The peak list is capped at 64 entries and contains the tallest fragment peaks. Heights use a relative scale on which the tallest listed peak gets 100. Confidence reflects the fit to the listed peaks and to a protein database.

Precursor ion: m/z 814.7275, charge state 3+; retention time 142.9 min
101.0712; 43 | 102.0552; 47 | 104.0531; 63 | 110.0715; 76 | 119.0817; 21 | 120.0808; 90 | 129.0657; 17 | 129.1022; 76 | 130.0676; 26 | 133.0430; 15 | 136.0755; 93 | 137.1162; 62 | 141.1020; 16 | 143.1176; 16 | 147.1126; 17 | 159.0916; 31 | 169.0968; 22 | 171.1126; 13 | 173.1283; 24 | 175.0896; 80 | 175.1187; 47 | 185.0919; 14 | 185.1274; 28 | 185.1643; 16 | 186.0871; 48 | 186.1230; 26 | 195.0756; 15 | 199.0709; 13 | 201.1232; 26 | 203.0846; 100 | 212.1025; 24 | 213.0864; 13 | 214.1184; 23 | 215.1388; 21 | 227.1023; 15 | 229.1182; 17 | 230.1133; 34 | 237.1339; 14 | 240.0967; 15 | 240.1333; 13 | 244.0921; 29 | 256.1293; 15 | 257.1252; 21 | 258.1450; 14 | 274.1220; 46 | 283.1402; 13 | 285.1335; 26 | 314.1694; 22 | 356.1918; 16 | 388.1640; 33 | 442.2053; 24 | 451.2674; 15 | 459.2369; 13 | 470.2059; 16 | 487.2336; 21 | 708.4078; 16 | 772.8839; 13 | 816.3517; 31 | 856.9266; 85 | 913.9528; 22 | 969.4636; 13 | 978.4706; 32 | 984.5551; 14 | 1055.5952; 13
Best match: MAANVENPASADSEAYIEKYLR (secure)
PTMs: none
Theoretical neutral mass: 2441.1533 Da
Mass error: +3.0 ppm
Intensity explained: 47%
From protein: Kinesin-like protein KIF13B (KIF13B, Q9NQT8)
Residues: 1324-1345
Species: Homo sapiens
Measured neutral mass: 2441.161 Da
Annotation: 175.1187 [y1], 451.2674 [y3], 708.4078 [y5], 984.5551 [y7], 1055.5952 [y8], 772.8839 [y13++], 856.9266 [y15++], 913.9528 [y16++], 978.4706 [y17++], 203.0846 [b2], 274.1220 [b3], 388.1640 [b4], 487.2336 [b5], 969.4636 [y17-H2O++], 470.2059 [b5-NH3], 175.0896 [a2], 459.2369 [a5], 212.1025 [int ASA-H2O], 230.1133 [int ASA], 256.1293 [int PAS], 257.1252 [int AAN], 283.1402 [int NPA], 356.1918 [int AANV], 102.0552 [imm E], 104.0531 [imm M], 136.0755 [imm Y]

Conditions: Derived from Homo sapiens. Experimental condition: material: prostate tissue (FFPE radical prostatectomy); extract: whole cell protein extract, SAX fractionated; method: Super-SILAC spike-in reference, Q Exactive. Enzyme: trypsin. Tandem mass spectra were obtained by HCD.